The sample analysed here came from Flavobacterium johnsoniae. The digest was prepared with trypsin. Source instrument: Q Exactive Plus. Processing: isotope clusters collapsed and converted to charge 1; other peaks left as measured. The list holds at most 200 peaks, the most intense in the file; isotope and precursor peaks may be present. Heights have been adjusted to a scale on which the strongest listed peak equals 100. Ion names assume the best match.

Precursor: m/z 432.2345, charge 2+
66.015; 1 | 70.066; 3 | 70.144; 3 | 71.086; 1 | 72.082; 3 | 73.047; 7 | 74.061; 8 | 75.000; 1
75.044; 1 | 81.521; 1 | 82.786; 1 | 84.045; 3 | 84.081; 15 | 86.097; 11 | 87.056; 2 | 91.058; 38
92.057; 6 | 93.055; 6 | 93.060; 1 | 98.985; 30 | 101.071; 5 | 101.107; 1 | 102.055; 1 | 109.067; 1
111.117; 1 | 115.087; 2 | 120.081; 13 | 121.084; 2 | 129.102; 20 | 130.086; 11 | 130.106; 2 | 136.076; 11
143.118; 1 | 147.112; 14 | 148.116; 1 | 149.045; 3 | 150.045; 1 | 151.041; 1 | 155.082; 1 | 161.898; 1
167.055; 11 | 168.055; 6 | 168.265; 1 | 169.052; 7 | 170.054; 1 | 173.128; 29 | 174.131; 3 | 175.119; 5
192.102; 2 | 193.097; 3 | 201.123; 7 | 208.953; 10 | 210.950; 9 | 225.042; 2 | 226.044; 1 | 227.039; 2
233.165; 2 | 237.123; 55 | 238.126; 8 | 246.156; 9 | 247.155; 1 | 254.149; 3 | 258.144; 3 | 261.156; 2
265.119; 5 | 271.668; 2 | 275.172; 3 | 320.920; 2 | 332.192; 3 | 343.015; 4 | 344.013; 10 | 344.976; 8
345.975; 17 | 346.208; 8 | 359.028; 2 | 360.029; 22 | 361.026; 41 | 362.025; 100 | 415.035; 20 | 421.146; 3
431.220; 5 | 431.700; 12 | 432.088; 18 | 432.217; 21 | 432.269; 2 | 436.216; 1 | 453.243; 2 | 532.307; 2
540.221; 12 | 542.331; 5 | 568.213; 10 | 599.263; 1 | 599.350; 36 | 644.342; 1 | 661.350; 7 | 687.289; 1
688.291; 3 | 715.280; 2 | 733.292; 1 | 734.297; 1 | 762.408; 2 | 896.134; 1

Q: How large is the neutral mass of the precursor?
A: The expression (m/z − 1.00728) × 2 evaluates to 862.454 Da.

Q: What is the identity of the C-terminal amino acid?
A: Lysine [K].

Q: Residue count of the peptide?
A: Residue count: 8.

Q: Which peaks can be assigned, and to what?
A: y(1) (147.112) | y(2) (275.172) | y(3) (346.208) | y(5) (542.331) | y(5)++ (271.668) | y(6) (599.350) | y(7) (762.408) | b(2) (265.119) | y(1)-H2O (129.102) | y(1)-NH3 (130.086) | y(2)-NH3 (258.144) | a(1) (74.061) | a(2) (237.123) | internal GPV (254.149) | imm(P) (70.066) | imm(V) (72.082) | imm(Q-NH3) (84.045) | imm(K-NH3) (84.081) | imm(Q) (101.071) | imm(K) (101.107) | imm(Y) (136.076) | y(1)-H2O iso1 (130.106) | y(1) iso1 (148.116) | a(2) iso1 (238.126)

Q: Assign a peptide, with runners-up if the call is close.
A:
1) TYGPVAQK - 99%

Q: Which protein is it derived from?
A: DUF4861 domain-containing protein (SAMN05444388_11263, A0A1M5TVU9), residues 137 to 144 (shared; other genes: 1).